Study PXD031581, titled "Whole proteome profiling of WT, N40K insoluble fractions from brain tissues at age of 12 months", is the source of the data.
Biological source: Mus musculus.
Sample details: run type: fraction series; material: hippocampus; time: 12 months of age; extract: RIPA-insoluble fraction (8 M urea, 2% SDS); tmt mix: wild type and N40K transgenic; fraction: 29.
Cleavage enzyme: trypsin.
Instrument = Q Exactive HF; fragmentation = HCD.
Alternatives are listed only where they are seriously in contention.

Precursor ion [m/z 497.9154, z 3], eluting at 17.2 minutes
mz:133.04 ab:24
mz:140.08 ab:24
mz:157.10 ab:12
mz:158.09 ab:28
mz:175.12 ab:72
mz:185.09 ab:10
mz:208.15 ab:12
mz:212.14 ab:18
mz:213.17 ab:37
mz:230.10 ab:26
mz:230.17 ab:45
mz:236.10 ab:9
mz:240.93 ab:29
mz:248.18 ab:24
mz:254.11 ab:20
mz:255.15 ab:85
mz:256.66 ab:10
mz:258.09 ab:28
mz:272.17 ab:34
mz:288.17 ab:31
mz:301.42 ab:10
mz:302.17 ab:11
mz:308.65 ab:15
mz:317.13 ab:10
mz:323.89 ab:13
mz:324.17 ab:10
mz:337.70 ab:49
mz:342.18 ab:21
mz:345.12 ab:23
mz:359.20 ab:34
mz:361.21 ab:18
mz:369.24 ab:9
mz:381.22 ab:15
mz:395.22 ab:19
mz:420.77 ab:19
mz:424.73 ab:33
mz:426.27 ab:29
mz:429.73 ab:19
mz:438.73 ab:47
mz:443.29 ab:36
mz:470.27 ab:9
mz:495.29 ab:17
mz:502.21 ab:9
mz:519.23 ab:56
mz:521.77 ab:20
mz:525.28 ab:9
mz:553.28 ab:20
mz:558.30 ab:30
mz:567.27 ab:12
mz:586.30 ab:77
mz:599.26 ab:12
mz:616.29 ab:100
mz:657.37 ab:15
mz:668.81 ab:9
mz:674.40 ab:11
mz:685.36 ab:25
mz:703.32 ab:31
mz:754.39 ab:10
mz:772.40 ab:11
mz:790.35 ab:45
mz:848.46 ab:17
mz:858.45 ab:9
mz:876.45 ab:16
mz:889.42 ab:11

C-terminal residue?
Arginine [R].

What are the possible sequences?
(+229.16)-RGC(+57.02)VSSPC(+57.02)SPR
Confidence: 0.99

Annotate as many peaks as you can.
mz,ion
175.12,y1
272.17,y2
359.20,y3
519.23,y4
616.29,y5
308.65,y5^2+
703.32,y6
790.35,y7
889.42,y8
443.29,b2
302.17,b3^2+
395.22,b5^2+
876.45,b6
438.73,b6^2+
567.27,b8^2+
158.09,y1-NH3
255.15,y2-NH3
342.18,y3-NH3
502.21,y4-NH3
599.26,y5-NH3
426.27,b2-NH3
586.30,b3-NH3
685.36,b4-NH3
772.40,b5-NH3
858.45,b6-H2O
429.73,b6-H2O^2+
848.46,a6
157.10,internal-SP-CO
185.09,internal-SP
230.10,internal-PC(+57.02)-CO
258.09,internal-PC(+57.02)
317.13,internal-GC(+57.02)V
345.12,internal-SPC(+57.02)
133.04,imm(C(cam))
230.17,whole tag

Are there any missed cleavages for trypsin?
1, located after R1.

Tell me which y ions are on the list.
y1, y2, y3, y4, y5, y6, y7 and y8.

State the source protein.
Tsc22 domain family, member 4 (Tsc22d4, D3YZZ4), residues 30 to 40.

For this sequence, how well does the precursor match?
We calculate m/z 497.9168, so the error is -2.8 ppm.